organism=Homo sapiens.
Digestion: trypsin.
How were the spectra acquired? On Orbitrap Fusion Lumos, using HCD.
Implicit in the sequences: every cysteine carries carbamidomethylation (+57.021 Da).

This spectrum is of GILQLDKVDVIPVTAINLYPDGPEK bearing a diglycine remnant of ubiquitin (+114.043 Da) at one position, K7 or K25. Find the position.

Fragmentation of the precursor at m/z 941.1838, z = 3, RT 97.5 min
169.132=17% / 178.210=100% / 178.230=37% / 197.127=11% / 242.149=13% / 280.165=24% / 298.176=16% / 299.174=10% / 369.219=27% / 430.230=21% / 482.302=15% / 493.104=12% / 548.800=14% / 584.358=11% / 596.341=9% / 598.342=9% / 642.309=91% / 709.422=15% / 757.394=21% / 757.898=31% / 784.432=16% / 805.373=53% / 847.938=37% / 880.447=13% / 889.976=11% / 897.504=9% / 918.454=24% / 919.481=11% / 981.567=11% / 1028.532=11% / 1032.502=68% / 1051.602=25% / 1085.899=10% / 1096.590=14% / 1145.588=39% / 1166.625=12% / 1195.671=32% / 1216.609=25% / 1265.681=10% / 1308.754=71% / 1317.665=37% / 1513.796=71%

Putting the modification on K7 matches y(6) at 642.309, b(11) at 1308.754 and y(14) at 1513.796; putting it on K25 does not. Result: site K7, GILQLDK(gg)VDVIPVTAINLYPDGPEK.

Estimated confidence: 0.99
Matched peaks:
430.230	y(4)
642.309	y(6)
805.373	y(7)
918.454	y(8)
1032.502	y(9)
1145.588	y(10)
1216.609	y(11)
1317.665	y(12)
1513.796	y(14)
757.394	y(14)^2
981.567	b(8)
1096.590	b(9)
548.800	b(9)^2
1195.671	b(10)
598.342	b(10)^2
1308.754	b(11)
169.132	int(PV-CO)
197.127	int(PV)
242.149	int(LQ)
280.165	int(PVT-H2O)
298.176	int(PVT)
299.174	int(AIN)
596.341	int(PVTAIN)
757.898	y(14)^2 isotope